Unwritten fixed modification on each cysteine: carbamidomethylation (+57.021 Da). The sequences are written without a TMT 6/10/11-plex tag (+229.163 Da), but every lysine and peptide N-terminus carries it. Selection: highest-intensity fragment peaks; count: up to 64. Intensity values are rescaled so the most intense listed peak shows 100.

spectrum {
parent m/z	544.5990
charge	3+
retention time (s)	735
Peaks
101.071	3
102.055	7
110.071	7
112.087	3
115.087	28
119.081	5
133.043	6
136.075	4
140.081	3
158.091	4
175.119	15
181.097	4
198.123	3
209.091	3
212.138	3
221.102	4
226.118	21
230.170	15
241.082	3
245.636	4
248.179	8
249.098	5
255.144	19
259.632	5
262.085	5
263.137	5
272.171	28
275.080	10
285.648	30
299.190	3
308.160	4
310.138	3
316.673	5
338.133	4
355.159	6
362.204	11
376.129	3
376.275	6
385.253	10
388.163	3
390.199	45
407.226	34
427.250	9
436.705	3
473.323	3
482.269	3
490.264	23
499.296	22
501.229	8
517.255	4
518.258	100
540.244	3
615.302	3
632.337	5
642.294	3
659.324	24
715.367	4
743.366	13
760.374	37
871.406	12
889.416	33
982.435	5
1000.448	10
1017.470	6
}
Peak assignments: 175.12 y1 +R, 272.17 y2 +P, 385.25 y3 +L, 499.30 y4 +N, 659.32 y5 +C, 760.37 y6 +T, 889.42 y7 +E, 1017.47 y8 +Q, 390.20 b1 +C, 518.26 b2 +Q, 615.30 b3 +P, 743.37 b4 +Q, 158.09 y1-NH3, 255.14 y2-NH3, 482.27 y4-NH3, 642.29 y5-NH3, 871.41 y7-H2O, 1000.45 y8-NH3, 501.23 b2-NH3, 362.20 a1, 490.26 a2, 198.12 int. QP-CO, 226.12 int. QP, 262.09 int. TC, 275.08 int. CN, 355.16 int. PQE, 376.13 int. TCN, 388.16 int. CNL, 101.07 immonium Q, 102.06 immonium E, 112.09 immonium R-NH3, 133.04 immonium C(cam), 230.17 intact tag
Leading candidate: CQPQETCNLPR
Reliability: secure, 99%
Chemical formula: C63[13C]4H111N20[15N]O22S2
Mass error: -0.4 ppm
Explained intensity: 70%
Cleavages seen: 10 of 10
Protein match: Fatty acid synthase (FASN, P12276)
Species: Gallus gallus
Residues the ladder does not order: none

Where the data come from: The biological source of the sample is Gallus gallus. Bursa ground in liquid nitrogen, TCA/acetone precipitation, SDS lysis, trypsin digestion, TMT labelling and pooling, high-pH reversed-phase fractionation into 6 fractions; nanoLC (EASY-nLC 1000) Q Exactive Plus DDA. Sample conditions: strain: specific-pathogen-free chicken; material: bursa of Fabricius; fraction: 8. Protein digestion was performed with trypsin. Spectra were recorded on Q Exactive Plus using HCD fragmentation.